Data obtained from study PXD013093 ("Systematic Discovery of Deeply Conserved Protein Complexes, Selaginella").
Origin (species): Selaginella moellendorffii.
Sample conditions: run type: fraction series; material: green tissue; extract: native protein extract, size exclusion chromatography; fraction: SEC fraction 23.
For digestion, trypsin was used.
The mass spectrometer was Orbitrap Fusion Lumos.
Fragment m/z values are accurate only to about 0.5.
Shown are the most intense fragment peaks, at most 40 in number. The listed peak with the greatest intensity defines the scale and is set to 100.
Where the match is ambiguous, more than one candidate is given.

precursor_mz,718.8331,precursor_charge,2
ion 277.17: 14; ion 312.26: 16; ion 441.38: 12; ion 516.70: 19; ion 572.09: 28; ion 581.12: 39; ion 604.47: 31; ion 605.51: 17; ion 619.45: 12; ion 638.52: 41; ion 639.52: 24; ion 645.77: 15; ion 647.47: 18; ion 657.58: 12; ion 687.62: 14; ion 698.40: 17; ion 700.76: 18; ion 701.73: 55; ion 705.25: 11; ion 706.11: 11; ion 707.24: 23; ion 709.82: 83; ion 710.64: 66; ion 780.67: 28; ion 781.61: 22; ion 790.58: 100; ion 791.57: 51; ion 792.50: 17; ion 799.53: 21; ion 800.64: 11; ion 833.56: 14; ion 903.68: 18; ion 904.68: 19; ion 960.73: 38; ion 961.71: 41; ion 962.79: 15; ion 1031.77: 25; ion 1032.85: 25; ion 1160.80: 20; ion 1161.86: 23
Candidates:
  FEEAGIWYEHR	0.99
Molecular formula: C67H89N17O19 | Theoretical neutral mass: 1435.6521 Da | Mass error: -0.3 ppm | Explained intensity: 49% | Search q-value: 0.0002 | Measured neutral mass: 1435.652 Da | Order taken from the database: H10-R11
Fragment matches: 790.58 is y5, 709.82 is precursor-H2O 2+, 791.57 is y5 13C, 581.12 is y9 2+, 960.73 is y7, 604.47 is y4, 572.09 is y9-H2O 2+, 1031.77 is y8, 1160.80 is y9, 516.70 is y8 2+, 903.68 is y6, 647.47 is b6, 312.26 is y2, 645.77 is y10 2+, 833.56 is b7, 441.38 is y3